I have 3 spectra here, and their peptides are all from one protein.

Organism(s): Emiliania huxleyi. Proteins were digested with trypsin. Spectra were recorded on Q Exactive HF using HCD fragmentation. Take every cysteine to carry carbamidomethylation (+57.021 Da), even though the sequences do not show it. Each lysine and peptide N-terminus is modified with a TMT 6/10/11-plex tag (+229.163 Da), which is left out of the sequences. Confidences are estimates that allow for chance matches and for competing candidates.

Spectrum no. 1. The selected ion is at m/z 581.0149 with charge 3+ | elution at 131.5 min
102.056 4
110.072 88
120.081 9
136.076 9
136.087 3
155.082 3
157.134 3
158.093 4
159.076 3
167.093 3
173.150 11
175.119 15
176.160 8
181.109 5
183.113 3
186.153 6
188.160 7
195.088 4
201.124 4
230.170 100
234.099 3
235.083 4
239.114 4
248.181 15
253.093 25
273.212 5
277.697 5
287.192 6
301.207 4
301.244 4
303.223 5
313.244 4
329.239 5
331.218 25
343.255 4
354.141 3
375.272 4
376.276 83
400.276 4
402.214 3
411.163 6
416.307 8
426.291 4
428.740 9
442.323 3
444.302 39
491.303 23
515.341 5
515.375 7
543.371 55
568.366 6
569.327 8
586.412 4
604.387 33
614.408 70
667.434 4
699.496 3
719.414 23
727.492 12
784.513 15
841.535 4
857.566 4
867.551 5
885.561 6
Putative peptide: TLVAIGTHDLDK, probability 99%
Explained peaks: immonium H = 110.07 | GT internal = 159.08 | whole tag = 230.17 | TH internal = 239.11 | HD internal = 253.09 | a1+ = 303.22 | b1+ = 331.22 | THD internal = 354.14 | y1+ = 376.28 | GTHD internal = 411.16 | a2+ = 416.31 | b2-H2O+ = 426.29 | y5++ = 428.74 | b2+ = 444.30 | y2+ = 491.30 | a3+ = 515.38 | b3+ = 543.37 | b9++ = 569.33 | a4+ = 586.41 | y3+ = 604.39 | b4+ = 614.41 | a5+ = 699.50 | y4+ = 719.41 | b5+ = 727.49 | b6+ = 784.51 | a7+ = 857.57 | b7-H2O+ = 867.55 | b7+ = 885.56

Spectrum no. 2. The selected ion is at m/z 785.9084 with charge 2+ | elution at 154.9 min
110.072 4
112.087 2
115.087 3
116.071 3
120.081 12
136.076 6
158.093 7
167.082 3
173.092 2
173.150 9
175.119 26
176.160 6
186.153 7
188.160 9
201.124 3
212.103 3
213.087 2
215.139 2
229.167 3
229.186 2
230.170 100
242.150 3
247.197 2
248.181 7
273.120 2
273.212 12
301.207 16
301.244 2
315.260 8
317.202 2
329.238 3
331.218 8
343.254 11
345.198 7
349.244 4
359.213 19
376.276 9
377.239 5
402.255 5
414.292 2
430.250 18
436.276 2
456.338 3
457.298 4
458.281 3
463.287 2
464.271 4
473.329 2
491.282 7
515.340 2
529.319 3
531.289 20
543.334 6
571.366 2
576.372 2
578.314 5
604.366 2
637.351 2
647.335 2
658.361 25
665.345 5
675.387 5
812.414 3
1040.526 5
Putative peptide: AYNSFLDLQDR, probability 99%
Explained peaks: immonium R-NH3 = 112.09 | immonium F = 120.08 | immonium Y = 136.08 | y1-NH3+ = 158.09 | y1+ = 175.12 | whole tag = 230.17 | y2-NH3+ = 273.12 | a1+ = 273.21 | b1+ = 301.21 | a2+ = 436.28 | b2+ = 464.27 | y4+ = 531.29 | b3+ = 578.31 | a4+ = 637.35 | b4-H2O+ = 647.34 | b4+ = 665.35 | b5+ = 812.41 | b7+ = 1040.53

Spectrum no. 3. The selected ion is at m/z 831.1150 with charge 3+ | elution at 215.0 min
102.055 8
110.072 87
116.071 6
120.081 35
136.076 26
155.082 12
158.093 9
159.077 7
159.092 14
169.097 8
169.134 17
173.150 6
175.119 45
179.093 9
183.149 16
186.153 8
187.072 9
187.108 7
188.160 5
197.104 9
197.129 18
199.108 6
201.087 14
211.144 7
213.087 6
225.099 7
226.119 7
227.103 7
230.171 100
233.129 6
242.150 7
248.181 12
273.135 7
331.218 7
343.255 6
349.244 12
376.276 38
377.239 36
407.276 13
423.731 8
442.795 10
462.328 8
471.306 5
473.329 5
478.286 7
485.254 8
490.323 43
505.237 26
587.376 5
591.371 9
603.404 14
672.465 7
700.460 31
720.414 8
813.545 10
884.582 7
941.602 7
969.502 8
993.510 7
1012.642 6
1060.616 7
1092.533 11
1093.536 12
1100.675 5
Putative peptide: FLPILAGASHYPVLYDSQDR, probability 99%
Explained peaks: immonium H = 110.07 | immonium F = 120.08 | immonium Y = 136.08 | y1-NH3+ = 158.09 | AS internal = 159.08 | PV-CO internal = 169.13 | y1+ = 175.12 | LP-CO internal = 183.15 | SH-CO internal = 197.10 | PV internal = 197.13 | LP internal = 211.14 | SH internal = 225.10 | whole tag = 230.17 | LAG internal = 242.15 | a1+ = 349.24 | b1+ = 377.24 | a2+ = 462.33 | b2+ = 490.32 | y4+ = 505.24 | b3+ = 587.38 | a4+ = 672.47 | b4+ = 700.46 | b5+ = 813.55 | b6+ = 884.58 | b7+ = 941.60 | b8+ = 1012.64 | y9+ = 1092.53 | y9+ isotope = 1093.54

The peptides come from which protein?
phenylalanine--tRNA ligase (EHUX00137_LOCUS46952, R1F562).

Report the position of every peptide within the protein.
AYNSFLDLQDR (131-141), TLVAIGTHDLDK (151-162), FLPILAGASHYPVLYDSQDR (209-228).

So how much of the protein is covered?
Of 598 residues, they cover 43 (7%).